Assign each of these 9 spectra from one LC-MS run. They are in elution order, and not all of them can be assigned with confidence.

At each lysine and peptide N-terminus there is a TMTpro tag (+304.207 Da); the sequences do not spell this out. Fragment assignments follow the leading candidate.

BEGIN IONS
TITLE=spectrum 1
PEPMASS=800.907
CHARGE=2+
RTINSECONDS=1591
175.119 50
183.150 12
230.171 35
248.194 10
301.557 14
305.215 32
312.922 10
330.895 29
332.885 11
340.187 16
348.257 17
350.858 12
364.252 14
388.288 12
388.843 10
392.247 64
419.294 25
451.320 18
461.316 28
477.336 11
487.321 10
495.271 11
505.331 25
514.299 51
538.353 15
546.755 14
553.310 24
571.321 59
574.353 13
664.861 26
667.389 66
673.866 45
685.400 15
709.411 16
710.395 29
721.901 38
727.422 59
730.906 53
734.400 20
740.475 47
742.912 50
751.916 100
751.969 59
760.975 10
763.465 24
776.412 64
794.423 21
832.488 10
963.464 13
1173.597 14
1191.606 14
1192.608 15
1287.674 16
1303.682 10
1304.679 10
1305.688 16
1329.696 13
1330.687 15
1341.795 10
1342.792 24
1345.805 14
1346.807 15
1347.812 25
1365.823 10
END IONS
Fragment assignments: 175.119 is y1, 514.299 is y4, 727.422 is y6, 392.247 is b1, 505.331 is b2, 709.411 is y6-H2O, 710.395 is y6-NH3, 487.321 is b2-H2O, 574.353 is b3-H3PO4, 776.412 is b5-H3PO4, 495.271 is b7-H3PO4++, 664.861 is b10-H3PO4++, 364.252 is a1, 477.336 is a2, 751.916 is prec-H3PO4++, 340.187 is int. PLE, 305.215 is intact tag
Hits:
1. SIS(ph)SDGRPLER, probability 60%
2. SISS(ph)DGRPLER, probability 40%

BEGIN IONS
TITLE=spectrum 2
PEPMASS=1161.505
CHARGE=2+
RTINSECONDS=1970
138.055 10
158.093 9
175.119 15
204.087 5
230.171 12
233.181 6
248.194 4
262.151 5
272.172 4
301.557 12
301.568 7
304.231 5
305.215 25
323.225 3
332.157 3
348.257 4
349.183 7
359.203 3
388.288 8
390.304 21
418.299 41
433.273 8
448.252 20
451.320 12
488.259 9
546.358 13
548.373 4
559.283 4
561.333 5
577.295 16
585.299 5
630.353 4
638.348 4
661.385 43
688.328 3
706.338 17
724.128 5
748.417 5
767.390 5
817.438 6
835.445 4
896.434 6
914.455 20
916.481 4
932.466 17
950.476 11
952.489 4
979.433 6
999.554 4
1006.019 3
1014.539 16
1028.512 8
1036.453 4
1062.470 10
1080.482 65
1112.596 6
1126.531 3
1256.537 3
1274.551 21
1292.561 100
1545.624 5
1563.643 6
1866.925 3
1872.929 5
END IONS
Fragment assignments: 175.119 is y1, 262.151 is y2, 349.183 is y3, 448.252 is y4, 577.295 is y5, 706.338 is y6, 979.433 is y9, 1080.482 is y10, 1292.561 is y12, 418.299 is b1, 546.358 is b2, 661.385 is b3, 748.417 is b4, 158.093 is y1-NH3, 332.157 is y3-NH3, 559.283 is y5-H2O, 688.328 is y6-H2O, 1062.470 is y10-H2O, 1274.551 is y12-H2O, 1563.643 is y15-H3PO4, 817.438 is b5-H3PO4, 932.466 is b6-H3PO4, 390.304 is a1, 305.215 is intact tag
Hits:
1. LQDSS(ph)DPDTGSEEEVSSR, probability 90%
2. LQDSSDPDT(ph)GSEEEVSSR, probability 5%
Cleavages seen: 13 of 17 | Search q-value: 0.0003

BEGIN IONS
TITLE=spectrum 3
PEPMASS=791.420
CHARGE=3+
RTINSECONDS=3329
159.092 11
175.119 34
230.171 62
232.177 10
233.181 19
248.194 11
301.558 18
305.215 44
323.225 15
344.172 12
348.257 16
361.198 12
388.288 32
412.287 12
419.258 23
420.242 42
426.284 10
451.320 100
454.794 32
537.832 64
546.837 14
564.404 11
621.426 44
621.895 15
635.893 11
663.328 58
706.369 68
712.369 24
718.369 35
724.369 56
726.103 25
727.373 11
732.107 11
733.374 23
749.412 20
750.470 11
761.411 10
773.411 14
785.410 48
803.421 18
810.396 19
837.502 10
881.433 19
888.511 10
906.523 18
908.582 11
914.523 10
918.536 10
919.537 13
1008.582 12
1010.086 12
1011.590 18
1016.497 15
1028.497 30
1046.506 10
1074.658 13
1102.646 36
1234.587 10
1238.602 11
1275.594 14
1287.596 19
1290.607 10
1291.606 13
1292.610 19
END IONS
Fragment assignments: 451.320 is y1, 564.404 is y2, 621.426 is y3, 750.470 is y4, 837.502 is y5, 419.258 is b1, 426.284 is b2++, 908.582 is b3, 454.794 is b3++, 906.523 is y6-H3PO4, 1102.646 is y8-H3PO4, 712.369 is y11-H3PO4++, 1074.658 is b5-H3PO4, 537.832 is b5-H3PO4++, 635.893 is b7-H3PO4++, 785.410 is prec-H2O+++, 305.215 is intact tag
Hits:
1. NKGPS(ph)PVS(ph)SEGIK, probability 95%
Cleavages seen: 8 of 12

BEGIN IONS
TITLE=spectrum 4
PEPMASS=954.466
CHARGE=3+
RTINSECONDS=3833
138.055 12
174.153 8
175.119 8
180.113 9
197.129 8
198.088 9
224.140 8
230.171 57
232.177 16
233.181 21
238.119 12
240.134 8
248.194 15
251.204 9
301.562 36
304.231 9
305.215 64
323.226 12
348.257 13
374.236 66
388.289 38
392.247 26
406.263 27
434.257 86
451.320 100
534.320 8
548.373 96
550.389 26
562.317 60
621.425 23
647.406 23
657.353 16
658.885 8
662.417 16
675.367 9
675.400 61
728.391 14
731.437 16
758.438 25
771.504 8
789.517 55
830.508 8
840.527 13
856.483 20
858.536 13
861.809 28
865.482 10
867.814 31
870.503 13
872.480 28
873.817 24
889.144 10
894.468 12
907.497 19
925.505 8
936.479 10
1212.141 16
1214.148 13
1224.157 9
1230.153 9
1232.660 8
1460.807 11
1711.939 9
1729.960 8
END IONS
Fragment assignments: 451.320 is y1, 548.373 is y2, 662.417 is y3, 434.257 is b1, 562.317 is b2, 675.400 is b3, 936.479 is b5, 731.437 is y4-H3PO4, 658.885 is y10-H3PO4++, 1460.807 is y12-H3PO4, 758.438 is b4-CH4SO, 872.480 is b5-CH4SO, 406.263 is a1, 534.320 is a2, 647.406 is a3, 305.215 is intact tag
Hits:
1. EQLM(ox)NS(ph)SLGSGTASLRS(ph)NPK, probability 50%
2. EQLM(ox)NSS(ph)LGSGTASLRS(ph)NPK, probability 30%

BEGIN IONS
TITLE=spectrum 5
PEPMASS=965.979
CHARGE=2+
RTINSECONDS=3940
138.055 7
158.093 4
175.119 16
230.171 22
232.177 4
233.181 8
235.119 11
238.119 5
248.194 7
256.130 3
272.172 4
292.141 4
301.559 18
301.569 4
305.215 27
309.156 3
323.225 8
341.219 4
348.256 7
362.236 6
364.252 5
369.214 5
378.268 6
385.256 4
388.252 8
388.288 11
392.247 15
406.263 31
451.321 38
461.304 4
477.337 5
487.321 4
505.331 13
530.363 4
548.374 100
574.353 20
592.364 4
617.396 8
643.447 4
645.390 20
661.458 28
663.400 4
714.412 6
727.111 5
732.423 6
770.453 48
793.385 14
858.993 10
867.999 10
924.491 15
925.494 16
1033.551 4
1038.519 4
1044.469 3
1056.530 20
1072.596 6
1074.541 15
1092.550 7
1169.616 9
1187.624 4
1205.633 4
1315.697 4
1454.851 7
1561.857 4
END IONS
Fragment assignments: 451.321 is y1, 548.374 is y2, 661.458 is y3, 406.263 is b1, 505.331 is b2, 592.364 is b3, 663.400 is b4, 530.363 is y2-H2O, 643.447 is y3-H2O, 487.321 is b2-H2O, 574.353 is b3-H2O, 645.390 is b4-H2O, 732.423 is b5-H3PO4, 378.268 is a1, 477.337 is a2, 305.215 is intact tag
Hits:
1. TVSAS(ph)S(ph)TGDLPK, probability 65%
2. TVSAS(ph)ST(ph)GDLPK, probability 25%
3. TVSASS(ph)T(ph)GDLPK, probability 5%

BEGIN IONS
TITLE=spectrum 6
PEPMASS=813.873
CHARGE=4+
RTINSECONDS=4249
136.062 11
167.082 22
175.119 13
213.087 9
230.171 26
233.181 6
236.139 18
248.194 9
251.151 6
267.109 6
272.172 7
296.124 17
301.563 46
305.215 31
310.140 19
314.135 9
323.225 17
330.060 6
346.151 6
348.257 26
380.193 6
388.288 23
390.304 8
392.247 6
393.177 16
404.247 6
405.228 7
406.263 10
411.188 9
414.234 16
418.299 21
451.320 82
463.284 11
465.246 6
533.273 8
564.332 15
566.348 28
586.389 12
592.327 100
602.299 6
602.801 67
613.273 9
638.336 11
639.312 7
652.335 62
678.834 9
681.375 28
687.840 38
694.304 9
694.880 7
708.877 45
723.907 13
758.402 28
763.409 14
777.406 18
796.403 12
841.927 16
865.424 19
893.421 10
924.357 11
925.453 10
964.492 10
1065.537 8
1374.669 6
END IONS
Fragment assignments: 451.320 is y1, 566.348 is y2, 681.375 is y3, 796.403 is y4, 406.263 is b1, 463.284 is b2, 592.327 is b3, 865.424 is y5-H3PO4, 964.492 is y6-H3PO4, 1065.537 is y7-H3PO4, 533.273 is y7-H3PO4++, 639.312 is y9-H3PO4++, 1374.669 is y10-H3PO4, 687.840 is y10-H3PO4++, 758.402 is b5-H3PO4, 602.801 is b9-H3PO4++, 652.335 is b10-H3PO4++, 708.877 is b11-H3PO4++, 777.406 is b12-H3PO4++, 841.927 is b13-H3PO4++, 564.332 is a3, 213.087 is int. PD, 251.151 is int. LH, 267.109 is int. HE, 296.124 is int. PDT-H2O, 310.140 is int. PPD, 314.135 is int. PDT, 380.193 is int. LHE, 411.188 is int. PPDT, 465.246 is int. HDVL, 305.215 is intact tag
Hits:
1. TGEPS(ph)PPHDVLHEPPDTVS(ph)DDDK, probability 98%
Cleavages seen: 7 of 22

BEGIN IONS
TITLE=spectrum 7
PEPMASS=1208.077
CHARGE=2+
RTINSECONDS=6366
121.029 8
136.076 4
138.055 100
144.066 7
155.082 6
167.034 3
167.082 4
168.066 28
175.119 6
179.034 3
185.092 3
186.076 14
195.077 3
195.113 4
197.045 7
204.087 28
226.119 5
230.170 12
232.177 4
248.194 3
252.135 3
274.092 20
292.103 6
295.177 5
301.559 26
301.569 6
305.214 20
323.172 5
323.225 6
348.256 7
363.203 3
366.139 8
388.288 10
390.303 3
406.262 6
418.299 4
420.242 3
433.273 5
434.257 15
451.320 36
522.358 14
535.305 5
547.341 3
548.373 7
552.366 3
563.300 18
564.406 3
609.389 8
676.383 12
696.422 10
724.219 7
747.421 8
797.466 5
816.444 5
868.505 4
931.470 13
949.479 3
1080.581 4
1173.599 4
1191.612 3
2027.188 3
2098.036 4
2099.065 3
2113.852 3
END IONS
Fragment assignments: 451.320 is y1, 522.358 is y2, 609.389 is y3, 696.422 is y4, 797.466 is y5, 868.505 is y6, 434.257 is b1, 563.300 is b2, 676.383 is b3, 747.421 is b4, 1080.581 is y8-CH4SO, 816.444 is b5-H3PO4, 931.470 is b6-H3PO4, 1173.599 is b8-H3PO4, 406.262 is a1, 535.305 is a2, 305.214 is intact tag
Hits:
1. EELAS(ph)DLEEM(ox)ATSSAK, probability 98%
Cleavages seen: 10 of 15 | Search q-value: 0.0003

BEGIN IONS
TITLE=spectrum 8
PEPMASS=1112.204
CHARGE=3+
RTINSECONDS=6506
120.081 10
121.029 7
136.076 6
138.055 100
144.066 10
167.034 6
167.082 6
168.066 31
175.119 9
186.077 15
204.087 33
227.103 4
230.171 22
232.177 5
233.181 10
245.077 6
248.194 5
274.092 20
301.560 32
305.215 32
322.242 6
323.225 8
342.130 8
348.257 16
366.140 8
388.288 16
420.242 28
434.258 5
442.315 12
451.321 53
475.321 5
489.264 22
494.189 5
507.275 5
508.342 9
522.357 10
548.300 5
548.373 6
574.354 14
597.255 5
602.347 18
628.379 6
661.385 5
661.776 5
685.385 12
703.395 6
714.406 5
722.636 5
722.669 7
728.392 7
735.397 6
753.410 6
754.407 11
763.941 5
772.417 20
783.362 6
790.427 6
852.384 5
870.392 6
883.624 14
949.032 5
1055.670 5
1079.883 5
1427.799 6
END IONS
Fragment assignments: 451.321 is y1, 883.624 is y2, 442.315 is y2++, 1055.670 is y4, 628.379 is y6++, 1427.799 is y8, 714.406 is y8++, 763.941 is y9++, 949.032 is y13++, 420.242 is b1, 489.264 is b2-H3PO4, 602.347 is b3-H3PO4, 703.395 is b4-H3PO4, 783.362 is b4-H2O, 870.392 is b5-H3PO4, 342.130 is int. PED, 305.215 is intact tag
Hits:
1. DS(ph)LTS(ph)PEDELGAEVGDEAGDKK, probability 80%
2. DSLT(ph)S(ph)PEDELGAEVGDEAGDKK, probability 15%

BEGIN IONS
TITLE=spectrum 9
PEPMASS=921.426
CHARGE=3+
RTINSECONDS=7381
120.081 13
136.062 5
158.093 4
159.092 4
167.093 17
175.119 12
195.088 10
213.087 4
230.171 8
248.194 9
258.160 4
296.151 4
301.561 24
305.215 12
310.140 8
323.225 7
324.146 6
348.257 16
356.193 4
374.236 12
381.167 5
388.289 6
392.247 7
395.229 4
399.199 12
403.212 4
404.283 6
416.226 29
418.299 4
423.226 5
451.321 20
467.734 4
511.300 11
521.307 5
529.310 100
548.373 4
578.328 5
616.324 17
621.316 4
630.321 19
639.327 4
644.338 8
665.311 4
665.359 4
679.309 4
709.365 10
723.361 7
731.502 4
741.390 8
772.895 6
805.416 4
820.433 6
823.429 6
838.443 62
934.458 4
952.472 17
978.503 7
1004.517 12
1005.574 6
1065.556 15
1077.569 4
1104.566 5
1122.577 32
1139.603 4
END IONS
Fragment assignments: 175.119 is y1, 416.226 is y4, 529.310 is y5, 644.338 is y6, 741.390 is y7, 838.443 is y8, 679.309 is b10++, 158.093 is y1-NH3, 399.199 is y4-NH3, 511.300 is y5-H2O, 820.433 is y8-H2O, 521.307 is b2-H3PO4, 578.328 is b3-H3PO4, 665.359 is b4-H3PO4, 823.429 is b6-H3PO4, 952.472 is b7-H3PO4, 1065.556 is b8-H3PO4, 1122.577 is b9-H3PO4, 630.321 is b10-H3PO4++, 723.361 is b11-H3PO4++, 772.895 is b12-H3PO4++, 167.093 is int. GH-CO, 195.088 is int. GH, 213.087 is int. PD, 296.151 is int. HW-CO, 310.140 is int. PPD, 324.146 is int. HW, 381.167 is int. GHW, 423.226 is int. PPDI, 120.081 is imm(F), 159.092 is imm(W), 305.215 is intact tag
Hits:
1. S(ph)FGSGTELGHWVTT(ph)PPDIPGSR, probability 75%
2. S(ph)FGSGTELGHWVT(ph)TPPDIPGSR, probability 10%

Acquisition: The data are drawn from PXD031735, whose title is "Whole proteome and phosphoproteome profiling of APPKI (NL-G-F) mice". Sample from Mus musculus. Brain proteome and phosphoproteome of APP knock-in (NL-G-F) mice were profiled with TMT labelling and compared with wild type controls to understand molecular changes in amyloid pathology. Recorded for this sample: material: brain. The protein sample was treated with trypsin for digestion. The mass spectrometer used was Q Exactive HF, with HCD as the fragmentation method.